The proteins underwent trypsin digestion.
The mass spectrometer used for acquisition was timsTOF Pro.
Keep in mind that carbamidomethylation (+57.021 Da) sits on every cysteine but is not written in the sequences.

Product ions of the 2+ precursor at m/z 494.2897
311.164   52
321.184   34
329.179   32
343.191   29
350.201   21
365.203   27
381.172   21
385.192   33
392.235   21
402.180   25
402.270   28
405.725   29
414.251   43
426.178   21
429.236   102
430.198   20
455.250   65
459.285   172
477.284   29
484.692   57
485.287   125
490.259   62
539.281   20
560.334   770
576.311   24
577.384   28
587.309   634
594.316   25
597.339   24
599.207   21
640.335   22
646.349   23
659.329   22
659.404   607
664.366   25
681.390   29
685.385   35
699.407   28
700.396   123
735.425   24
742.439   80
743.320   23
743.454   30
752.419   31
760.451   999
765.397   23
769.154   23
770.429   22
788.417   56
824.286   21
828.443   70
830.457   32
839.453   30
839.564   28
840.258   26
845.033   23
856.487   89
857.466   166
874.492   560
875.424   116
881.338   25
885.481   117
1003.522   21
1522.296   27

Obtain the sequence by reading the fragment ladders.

Neutral precursor mass: 986.565 Da, from m/z 494.2897 at charge 2+.

y series, read from the C-terminus, beginning at water plus a proton (19.018):
y(n) 402.270: +383.252 = a stretch that the mass alone does not identify
y(n) 459.285: +57.015 = G
y(n) 560.334: +101.049 = T
y(n) 659.404: +99.070 = V
y(n) 760.451: +101.047 = T
y(n) 874.492: +114.041 = N
Step from the final y ion to the whole peptide (MH+): 113.08 = L/I

b ions in order from the N-terminus, measured from a proton (1.007):
b(n) 329.179: +328.172 = a stretch that the mass alone does not identify
b(n) 699.407: +370.228 = a stretch that the mass alone does not identify
b(n) 770.429: +71.022 = A
Step from the last b ion to MH+ less water: 199.13 = a mass that would fit A + K

b 699.407 plus y 402.270 differs from the neutral mass plus two protons by 113.10 = L/I

The steps fix LNTVTGLA(199.13 Da), where a mass stands for residues that they leave open. Each L may be isoleucine.

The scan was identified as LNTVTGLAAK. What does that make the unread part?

199.13 = AK (calculated 199.132)
Calculated mass 986.576 Da; observed 986.565 Da.

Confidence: 99%
Explained peaks: 402.27 -> y4, 459.29 -> y5 +G, 560.33 -> y6 +T, 659.40 -> y7 +V, 760.45 -> y8 +T, 874.49 -> y9 +N, 329.18 -> b3 +LNT, 699.41 -> b7, 770.43 -> b8 +A, 742.44 -> y8-H2O, 856.49 -> y9-H2O, 857.47 -> y9-NH3, 429.24 -> y9-NH3++, 311.16 -> b3-H2O, 681.39 -> b7-H2O, 752.42 -> b8-H2O, 485.29 -> parent-H2O++